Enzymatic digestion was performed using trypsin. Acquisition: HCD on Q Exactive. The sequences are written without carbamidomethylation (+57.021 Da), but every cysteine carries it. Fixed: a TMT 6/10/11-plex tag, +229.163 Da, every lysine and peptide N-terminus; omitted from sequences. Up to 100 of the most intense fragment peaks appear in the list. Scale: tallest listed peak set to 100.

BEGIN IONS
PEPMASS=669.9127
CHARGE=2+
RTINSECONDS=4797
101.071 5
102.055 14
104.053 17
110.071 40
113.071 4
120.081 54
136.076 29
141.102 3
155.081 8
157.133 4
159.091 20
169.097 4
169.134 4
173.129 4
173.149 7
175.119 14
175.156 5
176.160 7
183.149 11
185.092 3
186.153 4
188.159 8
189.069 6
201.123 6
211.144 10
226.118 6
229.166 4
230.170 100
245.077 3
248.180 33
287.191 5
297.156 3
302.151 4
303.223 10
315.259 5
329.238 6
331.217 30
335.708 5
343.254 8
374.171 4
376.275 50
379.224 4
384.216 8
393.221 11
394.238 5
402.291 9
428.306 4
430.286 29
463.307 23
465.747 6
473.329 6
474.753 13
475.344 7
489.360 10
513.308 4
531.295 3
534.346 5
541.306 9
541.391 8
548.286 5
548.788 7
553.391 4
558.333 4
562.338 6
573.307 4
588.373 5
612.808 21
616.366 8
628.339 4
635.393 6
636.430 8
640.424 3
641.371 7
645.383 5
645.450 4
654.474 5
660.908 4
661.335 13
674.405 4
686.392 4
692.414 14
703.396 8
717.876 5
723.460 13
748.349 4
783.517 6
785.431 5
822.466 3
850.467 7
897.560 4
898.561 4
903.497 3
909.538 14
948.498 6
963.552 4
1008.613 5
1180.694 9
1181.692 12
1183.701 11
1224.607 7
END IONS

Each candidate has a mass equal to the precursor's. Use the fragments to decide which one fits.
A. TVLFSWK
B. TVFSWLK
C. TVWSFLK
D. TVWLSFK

Select C (TVWSFLK). Count of matched b and y ions: 6 for A, 8 for B, 12 for C and 8 for D.

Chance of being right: 0.99
Peak assignments: 120.08 [imm. F], 159.09 [imm. W], 230.17 [tag ion], 303.22 [a1], 331.22 [b1], 376.28 [y1], 402.29 [a2], 430.29 [b2], 489.36 [y2], 588.37 [a3], 616.37 [b3], 636.43 [y3], 660.91 [p-18^2], 703.40 [b4], 723.46 [y4], 822.47 [a5], 850.47 [b5], 909.54 [y5], 963.55 [b6], 1008.61 [y6]